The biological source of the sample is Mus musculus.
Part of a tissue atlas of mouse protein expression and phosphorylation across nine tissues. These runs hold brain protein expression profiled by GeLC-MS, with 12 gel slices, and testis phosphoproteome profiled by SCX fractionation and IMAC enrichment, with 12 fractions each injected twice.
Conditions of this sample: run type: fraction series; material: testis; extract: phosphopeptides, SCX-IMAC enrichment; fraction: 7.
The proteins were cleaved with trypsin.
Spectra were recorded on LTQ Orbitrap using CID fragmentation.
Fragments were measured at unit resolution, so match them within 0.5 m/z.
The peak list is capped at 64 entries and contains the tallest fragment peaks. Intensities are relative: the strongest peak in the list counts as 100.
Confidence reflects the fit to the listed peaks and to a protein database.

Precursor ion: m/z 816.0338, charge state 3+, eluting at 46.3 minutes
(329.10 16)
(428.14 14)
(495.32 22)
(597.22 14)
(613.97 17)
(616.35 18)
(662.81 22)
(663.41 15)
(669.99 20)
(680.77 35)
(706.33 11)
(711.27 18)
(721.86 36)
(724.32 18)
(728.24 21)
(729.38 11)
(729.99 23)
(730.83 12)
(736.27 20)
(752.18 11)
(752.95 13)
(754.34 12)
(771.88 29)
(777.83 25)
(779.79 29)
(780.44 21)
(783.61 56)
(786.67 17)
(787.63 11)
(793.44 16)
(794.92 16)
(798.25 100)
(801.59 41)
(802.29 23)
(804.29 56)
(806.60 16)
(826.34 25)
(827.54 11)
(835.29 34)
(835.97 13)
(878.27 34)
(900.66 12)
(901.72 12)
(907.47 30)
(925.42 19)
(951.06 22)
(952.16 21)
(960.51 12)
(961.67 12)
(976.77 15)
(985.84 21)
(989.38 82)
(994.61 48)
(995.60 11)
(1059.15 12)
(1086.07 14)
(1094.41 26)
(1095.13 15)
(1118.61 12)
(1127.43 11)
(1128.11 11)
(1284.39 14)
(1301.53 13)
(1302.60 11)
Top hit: EEAESTLQSFRQDVDNAS[+79.9663]LAR
Estimated confidence: 0.99
Error: -0.6 ppm
Matched intensity: 27%
Bond coverage: 12 of 20
Source protein: Vimentin (Vim, P20152)
Protein positions: 197-217
Taxon: Mus musculus
Annotation:
ion	m/z
y4-H3PO4	428.14
y5	597.22
y11-H3PO4^2	613.97
y11^2	662.81
y6	711.27
y12^2	736.27
y13^2	779.79
prec-H3PO4^3	783.61
y14-H3PO4^2	794.92
y7	826.34
y7 iso1	827.54
y15^2	900.66
y8	925.42
y16^2	951.06
y17^2	994.61
y18^2	1059.15
y19^2	1094.41